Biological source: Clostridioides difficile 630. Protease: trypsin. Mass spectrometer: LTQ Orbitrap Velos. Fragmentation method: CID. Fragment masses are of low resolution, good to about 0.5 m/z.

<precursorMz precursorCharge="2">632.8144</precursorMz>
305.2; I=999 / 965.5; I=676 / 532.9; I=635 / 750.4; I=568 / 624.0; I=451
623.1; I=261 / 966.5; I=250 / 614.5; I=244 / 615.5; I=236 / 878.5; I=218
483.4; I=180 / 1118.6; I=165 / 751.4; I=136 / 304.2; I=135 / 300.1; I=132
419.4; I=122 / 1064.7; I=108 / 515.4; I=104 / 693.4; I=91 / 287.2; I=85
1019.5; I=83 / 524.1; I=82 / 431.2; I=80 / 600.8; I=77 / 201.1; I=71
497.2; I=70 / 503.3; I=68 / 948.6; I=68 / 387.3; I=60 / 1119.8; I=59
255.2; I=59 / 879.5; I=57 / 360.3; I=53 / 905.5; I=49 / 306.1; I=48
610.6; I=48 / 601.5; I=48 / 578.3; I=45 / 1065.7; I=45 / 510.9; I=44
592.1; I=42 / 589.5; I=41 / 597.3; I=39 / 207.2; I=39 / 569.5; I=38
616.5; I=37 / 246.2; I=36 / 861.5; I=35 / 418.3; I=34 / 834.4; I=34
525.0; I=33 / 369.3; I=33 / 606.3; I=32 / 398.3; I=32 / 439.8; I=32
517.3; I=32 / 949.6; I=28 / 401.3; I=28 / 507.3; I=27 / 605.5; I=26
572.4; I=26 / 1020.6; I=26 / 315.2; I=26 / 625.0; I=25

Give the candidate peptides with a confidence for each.
SLVSQGDM[Oxidation]ANVK, probability 99%

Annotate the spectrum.
201.1 (b2), 246.2 (y2), 300.1 (b3), 360.3 (y3), 369.3 (b4-H2O), 387.3 (b4), 439.8 (y8++), 483.4 (y9++), 497.2 (b5-H2O), 515.4 (b5), 532.9 (y10++), 572.4 (b6), 578.3 (y5), 589.5 (y11++), 624.0 (precursor-H2O++), 693.4 (y6), 750.4 (y7), 751.4 (y7 iso1), 834.4 (b8), 861.5 (y8-NH3), 878.5 (y8), 879.5 (y8 iso1), 905.5 (b9), 948.6 (y9-NH3), 949.6 (y9-NH3 iso1), 965.5 (y9), 966.5 (y9 iso1), 1019.5 (b10), 1020.6 (b10 iso1), 1064.7 (y10), 1065.7 (y10 iso1), 1118.6 (b11), 1119.8 (b11 iso1)

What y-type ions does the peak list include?
y2, y3, y5, y6, y7, y8, y9, y10 and y11.

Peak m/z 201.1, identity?
m/z 201.1 is assigned as b2, that is, the first 2 residues (SL), charge 1+.

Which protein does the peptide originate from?
Riboflavin biosynthesis protein (ribC, Q18BI2), residues 168 to 179.